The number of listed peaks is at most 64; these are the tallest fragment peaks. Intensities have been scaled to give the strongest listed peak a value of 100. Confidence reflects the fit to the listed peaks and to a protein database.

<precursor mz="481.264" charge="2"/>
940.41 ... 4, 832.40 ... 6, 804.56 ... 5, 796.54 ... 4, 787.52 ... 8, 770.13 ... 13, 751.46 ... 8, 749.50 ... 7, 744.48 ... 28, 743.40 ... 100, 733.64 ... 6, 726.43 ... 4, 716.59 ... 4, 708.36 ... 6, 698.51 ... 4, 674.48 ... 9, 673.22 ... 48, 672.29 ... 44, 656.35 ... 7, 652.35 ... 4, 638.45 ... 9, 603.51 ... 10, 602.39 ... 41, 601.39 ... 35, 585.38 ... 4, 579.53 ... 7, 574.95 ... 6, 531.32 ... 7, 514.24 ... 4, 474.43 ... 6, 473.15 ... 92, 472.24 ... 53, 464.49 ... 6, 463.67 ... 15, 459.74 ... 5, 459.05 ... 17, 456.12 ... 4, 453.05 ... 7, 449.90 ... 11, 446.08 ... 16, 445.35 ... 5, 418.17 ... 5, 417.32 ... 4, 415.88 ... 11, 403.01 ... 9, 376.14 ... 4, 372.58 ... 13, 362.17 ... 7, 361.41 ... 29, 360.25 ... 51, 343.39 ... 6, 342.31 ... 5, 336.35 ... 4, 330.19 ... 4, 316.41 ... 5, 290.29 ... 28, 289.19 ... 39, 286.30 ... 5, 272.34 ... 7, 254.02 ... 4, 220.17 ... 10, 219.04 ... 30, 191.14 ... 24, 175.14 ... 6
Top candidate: AFAAQLANR, probability 99%
Elemental formula: C42H68N14O12 | Monoisotopic mass: 960.5141 Da | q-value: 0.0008 | Protein: Glycoside hydrolase family 88 protein (M408DRAFT_328298, A0A0C2WVR4) | Residues: 228-236 | Species: Serendipita vermifera | Precursor neutral mass: 960.513 Da
What each peak is: 175.14: y1; 289.19: y2; 360.25: y3; 473.15: y4; 601.39: y5; 672.29: y6; 743.40: y7; 372.58: y7++; 446.08: y8++; 219.04: b2; 602.39: b6; 673.22: b7; 787.52: b8; 342.31: y3-H2O; 726.43: y7-NH3; 585.38: b6-NH3; 656.35: b7-NH3; 191.14: a2; 472.24: precursor-H2O++; 603.51: b6 13C; 744.48: y7 13C

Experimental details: Organism of origin: Serendipita vermifera MAFF 305830. The study characterises how two endomycorrhizal Serendipitaceae fungi, Serendipita vermifera and Serendipita bescii, respond at the protein level to nitrogen or phosphorus starvation in vitro. Each fungus was grown in control, nitrogen-starved and phosphorus-starved conditions in biological triplicate, and the culture supernatant proteome was profiled, mostly with duplicate injections. The sample: method: 2D LC-MS/MS, LTQ Orbitrap. The protease used was trypsin. Fragment m/z values are accurate only to about 0.5.